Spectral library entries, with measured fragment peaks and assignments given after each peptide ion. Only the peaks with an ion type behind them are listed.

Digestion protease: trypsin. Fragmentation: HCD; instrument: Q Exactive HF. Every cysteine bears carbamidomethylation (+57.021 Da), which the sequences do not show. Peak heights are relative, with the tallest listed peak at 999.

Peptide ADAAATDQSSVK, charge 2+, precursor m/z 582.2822
```text
101.072   90 [Q immonium]
115.087   149 [internal AA-28]
129.103   388 [y1-18]
130.087   168 [y1-17]
143.082   121 [internal AA]
147.113   363 [y1]
159.077   289 [a2]
187.073   870 [b2]
230.114   101 [a3]
258.110   999 [b3]
329.149   135 [b4]
548.304   106 [y5]
663.337   111 [y6]
764.381   395 [y7]
817.406   112 [y8-18]
835.416   639 [y8]
906.452   323 [y9]
```
Reliability: 99%